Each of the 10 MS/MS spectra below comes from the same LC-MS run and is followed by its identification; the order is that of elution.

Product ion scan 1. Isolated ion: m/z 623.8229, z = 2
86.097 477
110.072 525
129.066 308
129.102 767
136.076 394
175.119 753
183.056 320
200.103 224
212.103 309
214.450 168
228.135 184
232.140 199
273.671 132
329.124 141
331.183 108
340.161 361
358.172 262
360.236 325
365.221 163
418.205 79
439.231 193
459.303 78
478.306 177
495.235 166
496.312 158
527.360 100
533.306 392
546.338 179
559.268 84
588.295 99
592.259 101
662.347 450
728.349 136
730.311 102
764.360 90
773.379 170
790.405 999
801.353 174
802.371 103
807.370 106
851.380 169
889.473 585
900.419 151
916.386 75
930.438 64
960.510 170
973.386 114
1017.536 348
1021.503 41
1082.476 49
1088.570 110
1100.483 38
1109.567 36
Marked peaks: {"y1": 175.119, "y5": 533.306, "y6": 662.347, "y7": 790.405, "y8": 889.473, "y9": 960.510, "y10": 1017.536, "y11": 1088.570, "b5": 358.172, "y7-NH3": 773.379, "b3-H2O": 212.103, "b5-H2O": 340.161, "b6-H2O": 439.231, "internal AG": 129.066, "internal AGA": 200.103, "internal VQ": 228.135, "Imm-L/I": 86.097}
Possible sequences:
- GTAGAVQEGSITR - 99%
Calculated mass: 1245.6313 Da | Bonds covered: 8 of 12

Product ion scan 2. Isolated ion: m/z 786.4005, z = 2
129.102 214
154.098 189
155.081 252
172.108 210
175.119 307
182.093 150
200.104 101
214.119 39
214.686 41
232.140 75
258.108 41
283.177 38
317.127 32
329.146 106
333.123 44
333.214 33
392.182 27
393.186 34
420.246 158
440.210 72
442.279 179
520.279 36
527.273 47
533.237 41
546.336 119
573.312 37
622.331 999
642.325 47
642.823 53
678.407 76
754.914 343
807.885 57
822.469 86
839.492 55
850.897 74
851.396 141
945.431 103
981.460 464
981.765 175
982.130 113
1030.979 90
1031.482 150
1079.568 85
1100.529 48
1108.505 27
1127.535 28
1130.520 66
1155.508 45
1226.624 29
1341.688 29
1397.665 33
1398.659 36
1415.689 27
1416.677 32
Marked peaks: {"y1": 175.119, "y2": 232.140, "y4": 442.279, "y8": 839.492, "y8(2+)": 420.246, "y10(2+)": 520.279, "y12(2+)": 622.331, "b3": 214.119, "b4": 329.146, "b6": 533.237, "b12": 1130.520, "b15": 1397.665, "y6-NH3": 678.407, "y11-NH3": 1079.568, "y12-NH3": 1226.624, "internal AAD": 258.108, "b15 iso1": 1398.659}
Possible sequences:
- AAADFGAEGSPRPLGR - 90%
Calculated mass: 1570.7852 Da | Bonds covered: 7 of 15

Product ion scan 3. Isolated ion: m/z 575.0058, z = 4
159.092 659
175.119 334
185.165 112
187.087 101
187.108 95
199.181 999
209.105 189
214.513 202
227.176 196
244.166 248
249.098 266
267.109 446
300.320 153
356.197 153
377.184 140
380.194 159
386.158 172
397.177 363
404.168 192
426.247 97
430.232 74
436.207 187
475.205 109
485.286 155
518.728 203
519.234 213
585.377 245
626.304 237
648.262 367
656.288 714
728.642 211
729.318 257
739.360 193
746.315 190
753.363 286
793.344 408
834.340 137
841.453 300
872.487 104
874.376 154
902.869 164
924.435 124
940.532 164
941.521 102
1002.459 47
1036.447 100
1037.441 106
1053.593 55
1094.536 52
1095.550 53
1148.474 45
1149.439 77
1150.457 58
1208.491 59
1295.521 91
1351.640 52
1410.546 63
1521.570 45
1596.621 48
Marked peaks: {"y4": 436.207, "y6": 656.288, "y7": 793.344, "y7(2+)": 397.177, "y9": 1036.447, "y9(2+)": 518.728, "y11": 1208.491, "y12": 1295.521, "y12(2+)": 648.262, "y13": 1410.546, "y14": 1596.621, "y15(2+)": 834.340, "y16(2+)": 902.869, "y19(3+)": 728.642, "b2": 227.176, "a2": 199.181, "internal HA": 209.105, "internal EH-H2O": 249.098, "internal EH": 267.109, "internal LEH": 380.194, "internal EHH-H2O": 386.158, "internal EHH": 404.168, "internal EHHA": 475.205, "Imm-W": 159.092, "y9(2+) iso1": 519.234, "y9 iso1": 1037.441}
Possible sequences:
- LLEHHAWDSGDGWHGYSSDK - 99%
Calculated mass: 2295.9934 Da | Bonds covered: 12 of 19

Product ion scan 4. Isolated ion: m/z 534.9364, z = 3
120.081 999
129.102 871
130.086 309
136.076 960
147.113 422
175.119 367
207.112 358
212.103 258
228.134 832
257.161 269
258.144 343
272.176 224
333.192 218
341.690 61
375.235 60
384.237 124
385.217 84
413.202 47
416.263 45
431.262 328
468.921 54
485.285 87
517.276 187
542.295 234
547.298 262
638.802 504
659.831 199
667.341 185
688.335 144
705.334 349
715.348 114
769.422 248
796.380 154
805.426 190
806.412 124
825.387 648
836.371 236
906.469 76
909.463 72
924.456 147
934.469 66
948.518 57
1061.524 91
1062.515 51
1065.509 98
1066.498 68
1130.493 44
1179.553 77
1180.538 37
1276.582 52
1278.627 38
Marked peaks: {"y1": 147.113, "y2": 333.192, "y6": 806.412, "y7": 934.469, "y8": 1065.509, "y9": 1179.553, "y10": 1276.582, "y10(2+)": 638.802, "y11(2+)": 688.335, "b2": 228.134, "y1-H2O": 129.102, "y1-NH3": 130.086}
Possible sequences:
- VQVPNMQDKTEWK - 99%
Calculated mass: 1601.7872 Da | Bonds covered: 8 of 12
Likely also present: LRNYYDVHKELFQGVQK, charge 4, m/z 535.04; its peaks: b3 384.237, y4 431.262, b4 547.298, b6 825.387, b7 924.456, y8 948.518, b8 1061.524

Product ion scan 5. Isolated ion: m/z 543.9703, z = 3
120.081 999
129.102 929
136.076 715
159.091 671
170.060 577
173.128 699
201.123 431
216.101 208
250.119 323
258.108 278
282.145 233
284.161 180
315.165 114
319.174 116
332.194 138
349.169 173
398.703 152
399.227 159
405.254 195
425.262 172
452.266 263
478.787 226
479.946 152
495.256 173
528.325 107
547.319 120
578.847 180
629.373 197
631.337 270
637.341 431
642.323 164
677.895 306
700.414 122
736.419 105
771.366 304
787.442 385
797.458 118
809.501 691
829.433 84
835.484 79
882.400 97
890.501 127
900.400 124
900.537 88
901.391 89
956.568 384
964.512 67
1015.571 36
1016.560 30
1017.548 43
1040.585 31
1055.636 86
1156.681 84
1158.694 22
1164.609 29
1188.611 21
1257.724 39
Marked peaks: {"y7": 809.501, "y7(2+)": 405.254, "y8": 956.568, "y8(2+)": 478.787, "y9": 1055.636, "y9(2+)": 528.325, "y10": 1156.681, "y10(2+)": 578.847, "y11": 1257.724, "y11(2+)": 629.373, "y12(2+)": 677.895, "y12(3+)": 452.266, "y1-H2O": 129.102, "b3-H2O": 258.108, "internal PTTV": 399.227, "Imm-F": 120.081}
Possible sequences:
- SSTPTTVFPIRAPQK - 90%
Calculated mass: 1628.8886 Da | Bonds covered: 6 of 14

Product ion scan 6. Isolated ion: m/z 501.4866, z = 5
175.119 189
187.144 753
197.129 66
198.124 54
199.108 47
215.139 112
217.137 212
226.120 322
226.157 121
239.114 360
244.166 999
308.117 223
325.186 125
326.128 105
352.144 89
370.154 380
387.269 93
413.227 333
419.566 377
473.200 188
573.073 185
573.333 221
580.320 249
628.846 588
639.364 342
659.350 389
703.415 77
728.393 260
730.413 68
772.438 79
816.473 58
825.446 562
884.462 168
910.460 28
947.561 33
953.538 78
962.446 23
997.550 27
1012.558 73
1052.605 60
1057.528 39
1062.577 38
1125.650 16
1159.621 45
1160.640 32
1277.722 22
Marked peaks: {"y1": 175.119, "y3": 387.269, "y6": 728.393, "y7": 825.446, "y7(2+)": 413.227, "y8": 953.538, "y9": 1052.605, "y11": 1277.722, "y11(2+)": 639.364, "y12(2+)": 703.415, "b2": 215.139, "b2-H2O": 197.129, "a2": 187.144, "internal PQV": 325.186}
Possible sequences:
- TLYRLPEPQKPQVKPPEDIVR - 90%
Calculated mass: 2502.3958 Da | Bonds covered: 9 of 20

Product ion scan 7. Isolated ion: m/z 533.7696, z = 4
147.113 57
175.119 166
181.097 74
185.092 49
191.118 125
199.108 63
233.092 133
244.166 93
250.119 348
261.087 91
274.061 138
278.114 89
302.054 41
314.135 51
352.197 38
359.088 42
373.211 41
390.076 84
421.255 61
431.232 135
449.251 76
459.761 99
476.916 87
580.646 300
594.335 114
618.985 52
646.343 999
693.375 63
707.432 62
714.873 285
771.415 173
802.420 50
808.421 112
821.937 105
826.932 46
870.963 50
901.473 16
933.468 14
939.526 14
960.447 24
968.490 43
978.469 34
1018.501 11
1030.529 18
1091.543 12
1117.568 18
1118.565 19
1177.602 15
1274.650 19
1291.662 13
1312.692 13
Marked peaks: {"y1": 175.119, "y7(2+)": 459.761, "y10(2+)": 646.343, "y10(3+)": 431.232, "y11(2+)": 714.873, "y11(3+)": 476.916, "y12(2+)": 771.415, "y13(2+)": 821.937, "y14(3+)": 580.646, "y15(3+)": 618.985, "b2": 278.114, "y6-NH3": 802.420, "y8-NH3": 1030.529, "y9-NH3": 1177.602, "y10-NH3": 1274.650, "b2-NH3": 261.087, "a2": 250.119, "internal PT-H2O": 181.097, "internal PT": 199.108, "internal DPT": 314.135, "internal TLH": 352.197, "internal PTLH": 449.251, "internal PTLHPF": 693.375}
Possible sequences:
- NYDPTLHPFEVPREYVR - 99%
Calculated mass: 2131.0487 Da | Bonds covered: 8 of 16

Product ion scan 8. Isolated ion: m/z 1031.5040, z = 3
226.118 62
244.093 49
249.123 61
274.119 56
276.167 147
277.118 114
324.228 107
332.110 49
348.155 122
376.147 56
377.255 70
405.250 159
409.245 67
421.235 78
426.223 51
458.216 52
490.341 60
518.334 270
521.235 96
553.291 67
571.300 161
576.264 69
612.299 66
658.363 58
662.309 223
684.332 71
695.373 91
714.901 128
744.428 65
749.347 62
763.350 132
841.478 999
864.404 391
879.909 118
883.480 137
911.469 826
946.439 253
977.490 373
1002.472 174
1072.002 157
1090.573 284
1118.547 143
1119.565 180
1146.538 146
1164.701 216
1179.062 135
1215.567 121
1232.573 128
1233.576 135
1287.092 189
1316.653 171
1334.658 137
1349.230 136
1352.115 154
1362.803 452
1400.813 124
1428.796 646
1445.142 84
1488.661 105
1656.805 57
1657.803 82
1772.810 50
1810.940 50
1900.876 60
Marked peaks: {"y2": 276.167, "y6": 662.309, "y7": 763.350, "y8": 864.404, "y9": 977.490, "y10": 1090.573, "b2": 277.118, "b3": 348.155, "b5": 576.264, "b15(2+)": 879.909, "a2": 249.123}
Possible sequences:
- FEALDIEKAEHMETNMLILTTPSSDTR - 90%
Calculated mass: 3091.4842 Da | Bonds covered: 10 of 26

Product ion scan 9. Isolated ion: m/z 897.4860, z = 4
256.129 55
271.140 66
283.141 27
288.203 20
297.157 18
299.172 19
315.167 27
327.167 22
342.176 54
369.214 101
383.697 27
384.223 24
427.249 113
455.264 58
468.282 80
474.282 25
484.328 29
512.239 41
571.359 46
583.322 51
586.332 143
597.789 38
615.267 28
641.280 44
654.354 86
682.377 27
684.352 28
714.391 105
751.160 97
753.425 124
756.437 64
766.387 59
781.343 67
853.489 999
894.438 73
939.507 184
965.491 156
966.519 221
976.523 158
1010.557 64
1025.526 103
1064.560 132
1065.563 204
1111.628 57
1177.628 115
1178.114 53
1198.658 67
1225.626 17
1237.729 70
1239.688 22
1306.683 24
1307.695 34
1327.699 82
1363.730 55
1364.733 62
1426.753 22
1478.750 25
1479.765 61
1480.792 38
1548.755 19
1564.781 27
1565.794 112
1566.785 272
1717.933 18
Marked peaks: {"y2": 288.203, "y4": 484.328, "y5": 571.359, "y7": 756.437, "y8": 853.489, "y8(2+)": 427.249, "y12": 1237.729, "y14": 1480.792, "y19(2+)": 939.507, "b3": 271.140, "b4": 342.176, "b5": 455.264, "b6": 583.322, "b7": 654.354, "b8": 753.425, "b11": 1010.557, "y6-NH3": 682.377, "internal PGQ": 283.141, "internal VQS-H2O": 297.157, "internal QAV": 299.172, "internal VQS": 315.167, "internal PGAT": 327.167, "internal QAAL": 384.223}
Possible sequences:
- AQAALQAVSAVQSGNLSLPGATANEGTLLPGQSPVLR - 90%
Calculated mass: 3585.9115 Da | Bonds covered: 15 of 36

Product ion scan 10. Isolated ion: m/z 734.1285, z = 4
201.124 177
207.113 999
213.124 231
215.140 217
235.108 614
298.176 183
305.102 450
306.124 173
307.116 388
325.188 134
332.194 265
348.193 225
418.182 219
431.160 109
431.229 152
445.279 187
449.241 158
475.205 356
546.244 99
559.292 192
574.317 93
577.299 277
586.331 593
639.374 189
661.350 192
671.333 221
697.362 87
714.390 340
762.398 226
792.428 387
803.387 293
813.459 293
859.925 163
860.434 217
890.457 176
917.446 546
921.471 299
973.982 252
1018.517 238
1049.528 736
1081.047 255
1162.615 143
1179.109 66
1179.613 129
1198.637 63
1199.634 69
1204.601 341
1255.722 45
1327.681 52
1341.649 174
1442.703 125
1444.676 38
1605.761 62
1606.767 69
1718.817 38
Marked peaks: {"y3": 332.194, "y4": 445.279, "y5": 574.317, "y6": 661.350, "y7": 762.398, "y8": 890.457, "y9": 1018.517, "y10": 1204.601, "y11": 1341.649, "y11(2+)": 671.333, "y12": 1442.703, "y13": 1605.761, "y13(2+)": 803.387, "y14(2+)": 859.925, "y15(2+)": 917.446, "y16(2+)": 973.982, "y18(2+)": 1081.047, "y20(2+)": 1179.109, "b2": 235.108, "b3": 348.193, "b4": 449.241, "b5": 577.299, "b4-H2O": 431.229, "b5-H2O": 559.292, "b11-NH3": 1198.637, "a2": 207.113, "internal VT": 201.124, "internal LT": 215.140, "internal PVT": 298.176, "internal QPV": 325.188, "internal PVTLLD": 639.374, "y14(2+) iso1": 860.434, "y20(2+) iso1": 1179.613, "b11-NH3 iso1": 1199.634, "y13 iso1": 1606.767}
Possible sequences:
- SFLTQPVTLLDIYTHWQQTSELGQK - 99%
Calculated mass: 2932.4971 Da | Bonds covered: 19 of 24

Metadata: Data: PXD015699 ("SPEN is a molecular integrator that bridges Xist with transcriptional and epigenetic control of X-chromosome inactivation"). Species: Mus musculus. The sample: material: nuclear extract; extract: GFP-trap immunoprecipitate. Peptides were produced with trypsin as the protease. Instrument used: Q Exactive HF-X. Fragmentation used: HCD.